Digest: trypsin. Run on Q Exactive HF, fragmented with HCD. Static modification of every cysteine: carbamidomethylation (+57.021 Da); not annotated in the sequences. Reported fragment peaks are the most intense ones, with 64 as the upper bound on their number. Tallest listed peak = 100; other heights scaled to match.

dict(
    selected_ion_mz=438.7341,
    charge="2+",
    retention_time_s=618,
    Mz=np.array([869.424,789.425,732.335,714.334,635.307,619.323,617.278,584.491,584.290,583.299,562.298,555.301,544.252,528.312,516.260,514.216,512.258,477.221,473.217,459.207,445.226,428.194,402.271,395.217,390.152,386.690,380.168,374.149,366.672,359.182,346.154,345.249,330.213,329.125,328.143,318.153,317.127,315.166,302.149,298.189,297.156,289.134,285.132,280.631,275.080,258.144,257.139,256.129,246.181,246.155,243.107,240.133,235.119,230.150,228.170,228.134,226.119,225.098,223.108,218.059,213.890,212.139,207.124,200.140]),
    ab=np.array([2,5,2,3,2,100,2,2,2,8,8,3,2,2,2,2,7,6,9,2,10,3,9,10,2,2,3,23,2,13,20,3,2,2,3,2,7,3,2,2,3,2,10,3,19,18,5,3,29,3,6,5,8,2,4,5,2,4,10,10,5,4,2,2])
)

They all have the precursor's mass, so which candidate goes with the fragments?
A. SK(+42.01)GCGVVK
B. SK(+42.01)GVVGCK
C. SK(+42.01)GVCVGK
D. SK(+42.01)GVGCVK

Final answer: A, SK(+42.01)GCGVVK.

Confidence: 0.99
Fragment annotation:
internal K(+42.01)G-28 200.140
internal GC 218.059
internal K(+42.01)G 228.134
y2-18 228.170
a2 230.150
b2-18 240.133
y2 246.181
b2 258.144
internal GCG 275.080
b3-18 297.156
b3 315.166
internal CGV 317.127
y3 345.249
internal GCGV 374.149
y7^2 395.217
y4 402.271
y5 562.298
y6 619.323
y7 789.425